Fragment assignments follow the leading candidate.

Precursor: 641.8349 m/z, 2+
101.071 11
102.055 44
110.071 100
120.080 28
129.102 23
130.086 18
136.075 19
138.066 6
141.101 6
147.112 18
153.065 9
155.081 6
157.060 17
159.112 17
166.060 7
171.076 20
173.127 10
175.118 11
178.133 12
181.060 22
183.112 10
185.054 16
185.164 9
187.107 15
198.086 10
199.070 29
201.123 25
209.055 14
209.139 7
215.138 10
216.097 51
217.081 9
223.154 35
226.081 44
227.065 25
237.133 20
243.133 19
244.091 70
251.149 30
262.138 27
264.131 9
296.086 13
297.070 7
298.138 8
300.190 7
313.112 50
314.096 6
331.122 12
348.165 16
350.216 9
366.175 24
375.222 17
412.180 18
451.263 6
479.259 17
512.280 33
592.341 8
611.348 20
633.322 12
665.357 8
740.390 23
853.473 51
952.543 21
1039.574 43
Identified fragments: 102.055: imm E, 110.071: imm H, 129.102: y1-H2O, 130.086: y1-NH3, 147.112: y1, 159.112: SV-CO internal, 187.107: SV internal, 199.070: ES-H2O internal, 209.139: VH-CO internal, 215.138: LE-CO internal, 216.097: a2, 217.081: ES internal, 223.154: HI-CO internal, 226.081: b2-H2O, 227.065: b2-NH3, 237.133: VH internal, 243.133: LE internal, 244.091: b2, 251.149: HI internal, 262.138: y2, 300.190: SVL internal, 313.112: b3-H2O, 314.096: b3-NH3, 331.122: b3, 348.165: EVH-H2O internal, 350.216: VHI internal, 366.175: EVH internal, 375.222: y3, 412.180: b4-H2O, 479.259: LEVH internal, 512.280: y4, 611.348: y5, 633.322: parent-NH3^2+, 740.390: y6, 853.473: y7, 952.543: y8, 1039.574: y9
Possible peptides:
#1 NESVLEVHIDK: confident, 99%
PTMs: none
Elemental formula: C55H91N15O20
Monoisotopic mass: 1281.6565 Da
Precursor mass error: -1.0 ppm
Cleavages seen: 9 of 10
Protein match: BMA-DNJ-12 (bma-dnj-12, A0A0K0JCH0)
Neutral mass: 1281.655 Da

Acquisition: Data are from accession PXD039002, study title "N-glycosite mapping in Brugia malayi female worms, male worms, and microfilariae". The sample comes from Brugia malayi. Conditions of this sample: material: microfilariae; time: microfilariae; treatment: PNGase F deglycosylation in 18O water; extract: total tryptic peptides (no enrichment). Proteolysis was carried out with trypsin. The instrument was Q Exactive, and the fragmentation method was HCD.